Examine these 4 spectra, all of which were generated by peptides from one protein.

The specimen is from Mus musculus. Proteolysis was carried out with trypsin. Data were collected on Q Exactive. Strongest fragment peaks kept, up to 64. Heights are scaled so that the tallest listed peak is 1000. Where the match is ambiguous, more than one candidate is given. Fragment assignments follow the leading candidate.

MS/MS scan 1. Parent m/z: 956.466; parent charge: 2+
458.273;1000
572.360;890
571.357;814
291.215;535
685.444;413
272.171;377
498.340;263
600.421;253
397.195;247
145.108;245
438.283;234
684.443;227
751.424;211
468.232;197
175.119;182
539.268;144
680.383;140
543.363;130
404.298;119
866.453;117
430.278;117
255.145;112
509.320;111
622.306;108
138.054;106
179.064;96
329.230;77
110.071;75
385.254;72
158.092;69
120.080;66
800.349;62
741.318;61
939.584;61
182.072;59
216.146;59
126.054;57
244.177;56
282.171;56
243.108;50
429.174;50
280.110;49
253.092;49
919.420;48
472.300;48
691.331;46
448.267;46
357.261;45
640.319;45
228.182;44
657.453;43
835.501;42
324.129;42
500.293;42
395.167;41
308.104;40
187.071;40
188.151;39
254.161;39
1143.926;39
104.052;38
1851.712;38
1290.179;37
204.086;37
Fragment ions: 291.215 y1 +K[iTRAQ4plex], 438.283 y2 +F, 509.320 y3 +A, 680.383 y5 +GN, 751.424 y6 +A, 866.453 y7 +D, 282.171 b1 +[iTRAQ4plex]-H, 397.195 b2 +D, 468.232 b3 +A, 539.268 b4 +A, 640.319 b5 +T, 800.349 b6 +C[Carbamidomethyl], 622.306 b5-H2O, 243.108 internal AGN, 110.071 imm H, 120.080 imm F, 145.108 tag ion
Sequences that fit: {"[iTRAQ4plex]-HDAATC[Carbamidomethyl]FVDAGNAFK[iTRAQ4plex]": "99%"}

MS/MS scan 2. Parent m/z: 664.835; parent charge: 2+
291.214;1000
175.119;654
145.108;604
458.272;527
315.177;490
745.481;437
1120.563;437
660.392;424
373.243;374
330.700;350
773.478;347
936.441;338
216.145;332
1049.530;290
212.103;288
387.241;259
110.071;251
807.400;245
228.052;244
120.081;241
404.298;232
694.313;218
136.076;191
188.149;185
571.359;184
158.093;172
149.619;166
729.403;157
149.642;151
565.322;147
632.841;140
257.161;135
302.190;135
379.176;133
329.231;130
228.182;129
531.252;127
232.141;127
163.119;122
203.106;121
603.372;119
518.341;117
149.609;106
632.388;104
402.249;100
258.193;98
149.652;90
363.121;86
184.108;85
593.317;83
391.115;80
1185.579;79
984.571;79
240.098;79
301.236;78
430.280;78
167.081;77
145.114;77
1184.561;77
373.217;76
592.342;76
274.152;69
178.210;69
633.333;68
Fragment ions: 175.119 y1 +R, 232.141 y2 +G, 379.176 y3 +M[Oxidation], 216.145 b1 +[iTRAQ4plex]-A, 329.231 b2 +I, 458.272 b3 +E, 571.359 b4 +I, 158.093 y1-NH3, 315.177 y3-CH4SO, 531.252 y5-CH4SO, 694.313 y6-CH4SO, 807.400 y7-CH4SO, 936.441 y8-CH4SO, 1049.530 y9-CH4SO, 188.149 a1, 301.236 a2, 430.280 a3, 632.841 parent-CH4SO++, 136.076 imm Y, 145.108 tag ion
Sequences that fit: {"[iTRAQ4plex]-AIEIYTDM[Oxidation]GR": "99%"}

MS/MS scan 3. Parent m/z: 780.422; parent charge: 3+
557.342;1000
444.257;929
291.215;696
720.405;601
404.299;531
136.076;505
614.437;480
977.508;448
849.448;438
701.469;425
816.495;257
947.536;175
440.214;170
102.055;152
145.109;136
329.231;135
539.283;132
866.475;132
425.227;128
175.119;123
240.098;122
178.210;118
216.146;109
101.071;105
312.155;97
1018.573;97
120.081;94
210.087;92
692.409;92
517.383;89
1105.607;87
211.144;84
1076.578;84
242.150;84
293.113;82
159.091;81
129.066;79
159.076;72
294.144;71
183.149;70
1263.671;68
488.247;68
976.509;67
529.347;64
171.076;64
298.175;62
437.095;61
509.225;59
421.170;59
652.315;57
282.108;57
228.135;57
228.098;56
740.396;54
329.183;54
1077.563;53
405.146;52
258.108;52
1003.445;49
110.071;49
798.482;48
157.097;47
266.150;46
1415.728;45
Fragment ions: 291.215 y1 +K[iTRAQ4plex], 404.299 y2 +L, 517.383 y3 +L, 614.437 y4 +P, 701.469 y5 +S, 816.495 y6 +D, 947.536 y7 +M, 1018.573 y8 +A, 1105.607 y9 +S, 1263.671 y11 +GT, 216.146 b1 +[iTRAQ4plex]-A, 329.231 b2 +I, 444.257 b3 +D, 557.342 b4 +I, 720.405 b5 +Y, 849.448 b6 +E, 977.508 b7 +Q, 1076.578 b8 +V, 798.482 y6-H2O, 529.347 a4, 692.409 a5, 157.097 internal VG, 159.076 internal GT, 183.149 internal PL-CO, 211.144 internal PL, 228.135 internal QV, 240.098 internal EQ-H2O, 258.108 internal EQ, 293.113 internal YE, 298.175 internal SPL, 405.146 internal SAMD, 421.170 internal YEQ, 101.071 imm Q, 102.055 imm E, 136.076 imm Y, 145.109 tag ion
Sequences that fit: {"[iTRAQ4plex]-AIDIYEQVGTSAMDSPLLK[iTRAQ4plex]": "99%"}

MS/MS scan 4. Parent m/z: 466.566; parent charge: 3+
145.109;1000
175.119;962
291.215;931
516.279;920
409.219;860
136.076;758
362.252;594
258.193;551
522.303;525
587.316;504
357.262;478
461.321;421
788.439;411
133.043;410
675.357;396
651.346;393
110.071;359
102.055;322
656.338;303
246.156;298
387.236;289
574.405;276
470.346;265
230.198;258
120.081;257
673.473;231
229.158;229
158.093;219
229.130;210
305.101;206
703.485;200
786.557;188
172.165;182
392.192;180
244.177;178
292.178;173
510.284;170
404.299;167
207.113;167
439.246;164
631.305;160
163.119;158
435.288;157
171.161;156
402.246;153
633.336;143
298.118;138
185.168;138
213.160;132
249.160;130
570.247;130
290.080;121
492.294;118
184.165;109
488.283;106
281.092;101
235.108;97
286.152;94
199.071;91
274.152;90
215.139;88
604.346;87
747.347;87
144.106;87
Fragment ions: 175.119 y1 +R, 246.156 y2 +A, 409.219 y3 +Y, 522.303 y4 +I, 651.346 y5 +E, 258.193 b1 +[iTRAQ4plex]-I, 387.236 b2 +E, 516.279 b3 +E, 587.316 b4 +A, 747.347 b5 +C[Carbamidomethyl], 158.093 y1-NH3, 229.130 y2-NH3, 392.192 y3-NH3, 633.336 y5-H2O, 230.198 a1, 488.283 a3, 102.055 imm E, 133.043 imm C(cam), 136.076 imm Y, 145.109 tag ion
Sequences that fit: {"[iTRAQ4plex]-IEEAC[Carbamidomethyl]EIYAR": "99%"}

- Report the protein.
  Alpha-soluble NSF attachment protein (Napa, Q9DB05).

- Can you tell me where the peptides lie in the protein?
  IEEACEIYAR (38-47), HDAATCFVDAGNAFK (79-93), AIEIYTDMGR (107-116), AIDIYEQVGTSAMDSPLLK (181-199).

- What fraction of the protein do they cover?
  54 of 295 residues covered (18%).